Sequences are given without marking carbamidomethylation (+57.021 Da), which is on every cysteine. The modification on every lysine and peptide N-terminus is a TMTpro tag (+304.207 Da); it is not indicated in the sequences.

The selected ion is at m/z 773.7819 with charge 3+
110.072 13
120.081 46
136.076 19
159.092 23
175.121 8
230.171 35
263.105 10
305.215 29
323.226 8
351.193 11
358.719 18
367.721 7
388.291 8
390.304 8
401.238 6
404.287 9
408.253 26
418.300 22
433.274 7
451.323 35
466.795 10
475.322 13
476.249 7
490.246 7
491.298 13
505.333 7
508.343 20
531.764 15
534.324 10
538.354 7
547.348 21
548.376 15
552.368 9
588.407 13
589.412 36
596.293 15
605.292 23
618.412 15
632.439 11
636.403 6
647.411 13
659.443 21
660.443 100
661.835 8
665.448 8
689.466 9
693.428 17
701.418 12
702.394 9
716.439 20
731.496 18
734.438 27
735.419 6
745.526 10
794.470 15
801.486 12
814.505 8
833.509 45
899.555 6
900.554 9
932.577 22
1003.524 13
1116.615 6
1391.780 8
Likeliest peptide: QTLSVVFDAFITGQGK
How sure: 0.99
PTMs: only the fixed ones | Precursor mass error: +4.6 ppm | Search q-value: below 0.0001 | Taxon: Mus musculus | Measured neutral mass: 2318.324 Da
Fragment assignments: Imm-F 120.081 | b5 833.509 | y1 451.323 | whole tag 305.215 | b4 734.438 | b6 932.577 | b4-H2O 716.439 | y2 508.343 | y4 693.428 | y5 794.470 | b3 647.411 | b2 534.324 | b1 433.274 | int TLSV 401.238 | y3 636.403

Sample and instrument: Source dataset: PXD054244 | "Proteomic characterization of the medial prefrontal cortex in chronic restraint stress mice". Biological source: Mus musculus. The sample: material: medial prefrontal cortex. The peptides come from proteins digested with trypsin. Source instrument: Orbitrap Fusion Lumos.